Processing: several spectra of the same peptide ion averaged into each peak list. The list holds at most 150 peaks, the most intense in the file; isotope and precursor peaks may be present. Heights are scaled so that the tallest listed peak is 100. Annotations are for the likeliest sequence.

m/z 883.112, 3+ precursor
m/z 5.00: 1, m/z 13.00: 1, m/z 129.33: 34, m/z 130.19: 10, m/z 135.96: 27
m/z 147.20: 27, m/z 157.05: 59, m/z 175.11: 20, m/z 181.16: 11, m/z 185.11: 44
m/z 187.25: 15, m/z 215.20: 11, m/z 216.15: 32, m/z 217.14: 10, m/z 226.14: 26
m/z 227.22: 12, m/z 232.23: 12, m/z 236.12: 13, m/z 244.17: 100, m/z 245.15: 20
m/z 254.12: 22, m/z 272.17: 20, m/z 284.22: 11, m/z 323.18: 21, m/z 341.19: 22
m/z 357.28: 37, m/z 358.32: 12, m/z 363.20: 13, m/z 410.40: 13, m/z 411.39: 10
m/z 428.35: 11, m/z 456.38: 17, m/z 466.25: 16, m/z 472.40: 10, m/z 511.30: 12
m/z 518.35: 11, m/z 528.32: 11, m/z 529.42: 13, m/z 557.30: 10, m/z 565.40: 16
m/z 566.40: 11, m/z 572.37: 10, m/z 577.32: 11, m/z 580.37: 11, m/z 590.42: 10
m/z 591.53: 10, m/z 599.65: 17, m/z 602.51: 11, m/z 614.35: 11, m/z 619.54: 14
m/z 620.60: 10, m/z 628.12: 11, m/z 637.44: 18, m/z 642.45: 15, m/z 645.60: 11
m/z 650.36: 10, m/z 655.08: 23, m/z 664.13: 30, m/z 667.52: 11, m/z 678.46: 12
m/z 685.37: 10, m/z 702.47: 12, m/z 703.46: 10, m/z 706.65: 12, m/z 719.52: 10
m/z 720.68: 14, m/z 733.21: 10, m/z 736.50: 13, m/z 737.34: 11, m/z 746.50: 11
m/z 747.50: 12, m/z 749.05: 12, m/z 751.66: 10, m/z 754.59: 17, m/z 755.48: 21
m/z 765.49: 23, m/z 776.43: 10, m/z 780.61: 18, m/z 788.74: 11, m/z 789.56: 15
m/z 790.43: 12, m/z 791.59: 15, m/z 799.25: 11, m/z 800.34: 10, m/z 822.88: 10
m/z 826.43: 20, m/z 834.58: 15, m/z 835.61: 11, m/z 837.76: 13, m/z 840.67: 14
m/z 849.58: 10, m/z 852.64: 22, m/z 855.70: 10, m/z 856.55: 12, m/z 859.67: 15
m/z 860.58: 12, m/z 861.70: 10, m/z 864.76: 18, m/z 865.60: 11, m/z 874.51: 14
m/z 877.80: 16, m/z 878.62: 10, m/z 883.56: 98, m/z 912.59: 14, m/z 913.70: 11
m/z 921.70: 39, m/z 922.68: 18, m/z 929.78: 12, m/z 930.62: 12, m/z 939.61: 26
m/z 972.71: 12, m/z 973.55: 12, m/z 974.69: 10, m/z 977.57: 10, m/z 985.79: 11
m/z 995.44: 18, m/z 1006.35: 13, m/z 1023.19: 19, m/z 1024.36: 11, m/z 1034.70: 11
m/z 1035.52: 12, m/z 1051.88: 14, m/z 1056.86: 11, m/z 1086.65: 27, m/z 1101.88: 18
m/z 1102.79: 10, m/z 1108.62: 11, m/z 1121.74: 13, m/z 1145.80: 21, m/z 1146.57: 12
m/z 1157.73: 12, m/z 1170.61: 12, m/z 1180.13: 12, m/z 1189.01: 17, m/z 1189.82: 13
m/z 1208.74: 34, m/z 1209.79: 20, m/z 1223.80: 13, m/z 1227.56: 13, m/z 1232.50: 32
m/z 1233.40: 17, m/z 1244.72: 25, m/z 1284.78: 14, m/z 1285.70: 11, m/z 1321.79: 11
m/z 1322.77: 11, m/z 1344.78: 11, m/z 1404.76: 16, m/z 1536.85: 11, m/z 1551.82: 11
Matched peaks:
147.20: y1
157.05: a2
185.11: b2
244.17: y2
254.12: b3-H2O
272.17: b3
341.19: b4-H2O
357.28: y3
358.32: y3 isotope
456.38: y4
619.54: y5
720.68: b14++
747.50: y6
834.58: y7
837.76: y15++
1034.70: y9
1101.88: y20++
1121.74: y10
1208.74: y11
1209.79: y11 isotope
1232.50: y23++
1321.79: y12
1322.77: y12 isotope
1536.85: y14
Best hit: SPSSSTLEANHSQLSSLSSQYVLPK
Est. probability: 99%
Modifications: none
Chemical formula: C113H183N31O42
Monoisotopic mass: 2646.3137 Da
Share of listed intensity explained: 24%
Cleavages seen: 16 of 24
Residues the ladder does not order: S1-P2, T6-N10, S12-Q13, L17-S18

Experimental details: The sample originates from Zea mays. Precursors were fragmented using HCD. Fragments were measured at unit resolution, so match them within 0.5 m/z.